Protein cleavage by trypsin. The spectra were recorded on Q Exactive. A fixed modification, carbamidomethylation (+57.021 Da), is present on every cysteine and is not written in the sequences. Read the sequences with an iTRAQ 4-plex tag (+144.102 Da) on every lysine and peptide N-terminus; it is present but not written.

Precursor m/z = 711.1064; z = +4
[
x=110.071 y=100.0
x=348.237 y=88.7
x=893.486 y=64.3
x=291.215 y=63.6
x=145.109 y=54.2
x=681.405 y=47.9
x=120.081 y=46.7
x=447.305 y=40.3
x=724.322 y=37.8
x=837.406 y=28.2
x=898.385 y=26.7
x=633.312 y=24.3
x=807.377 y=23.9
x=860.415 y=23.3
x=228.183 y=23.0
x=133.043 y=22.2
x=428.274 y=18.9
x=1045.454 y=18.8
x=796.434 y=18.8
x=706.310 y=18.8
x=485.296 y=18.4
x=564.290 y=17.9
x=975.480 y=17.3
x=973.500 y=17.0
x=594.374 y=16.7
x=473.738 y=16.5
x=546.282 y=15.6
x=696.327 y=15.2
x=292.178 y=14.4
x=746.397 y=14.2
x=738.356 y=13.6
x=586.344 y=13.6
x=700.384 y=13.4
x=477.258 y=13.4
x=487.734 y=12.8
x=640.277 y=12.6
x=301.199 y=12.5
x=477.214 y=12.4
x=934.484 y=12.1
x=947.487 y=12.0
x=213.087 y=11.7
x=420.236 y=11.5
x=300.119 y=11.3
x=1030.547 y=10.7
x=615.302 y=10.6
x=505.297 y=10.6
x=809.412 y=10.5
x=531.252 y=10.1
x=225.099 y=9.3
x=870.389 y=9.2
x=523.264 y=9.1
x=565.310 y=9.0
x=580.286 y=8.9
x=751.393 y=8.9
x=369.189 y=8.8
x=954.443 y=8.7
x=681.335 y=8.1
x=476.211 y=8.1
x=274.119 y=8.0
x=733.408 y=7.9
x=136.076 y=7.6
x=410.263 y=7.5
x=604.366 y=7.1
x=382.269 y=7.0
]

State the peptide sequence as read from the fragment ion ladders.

Precursor m/z = 711.1064, charge = 4+, neutral mass = 2840.396 Da.

y ions in order from the C-terminus, measured from water plus a proton (19.018):
y1 291.215: +272.197 = K(+144.10)
y2 348.237: +57.022 = G
y3 447.305: +99.068 = V
y4 594.374: +147.069 = F
y5 681.405: +87.031 = S
y6 796.434: +115.029 = D
y7 893.486: +97.052 = P
y8 1030.547: +137.061 = H
Delta mass, final y ion to intact peptide (MH+): 1810.86 = an unread stretch

b ions read from the N-terminal end; the starting point is a proton (1.007):
b1 292.178: +291.171 = F with the terminal +144.10
b2 420.236: +128.058 = Q
b3 477.258: +57.022 = G
b4 564.290: +87.032 = S
b5 724.322: +160.032 = C(+57.02)
b6 837.406: +113.084 = L/I

Between the cleavages of b 837.406 and y 1030.547, by the precursor mass: 974.46 = an unread stretch

The steps fix FQGSCL{974.46}HPDSFVGK, where a mass stands for residues that they leave open. Any L could be I.

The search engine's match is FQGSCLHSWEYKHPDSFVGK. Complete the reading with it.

HSWEYK[iTRAQ4plex] weighs 974.473, for the gap of 974.46.
The peptide's calculated mass is 2840.407 Da.

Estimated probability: 99%
What each peak is:
m/z 110.071: imm. H
m/z 348.237: y2
m/z 893.486: y7
m/z 291.215: y1
m/z 145.109: tag ion
m/z 681.405: y5
m/z 120.081: imm. F
m/z 447.305: y3
m/z 724.322: b5
m/z 837.406: b6
m/z 133.043: imm. C(cam)
m/z 796.434: y6
m/z 706.310: b5-18
m/z 564.290: b4
m/z 594.374: y4
m/z 546.282: b4-18
m/z 696.327: a5
m/z 292.178: b1
m/z 477.258: b3
m/z 487.734: b7^2
m/z 934.484: y13^2
m/z 213.087: int. PD
m/z 420.236: b2
m/z 300.119: int. PDS
m/z 1030.547: y8
m/z 809.412: a6
m/z 531.252: b8^2
m/z 225.099: int. HS
m/z 565.310: int. EYK
m/z 751.393: int. WEYK
m/z 274.119: int. SW
m/z 733.408: y10^2
m/z 136.076: imm. Y
m/z 410.263: int. KH
m/z 382.269: int. KH-28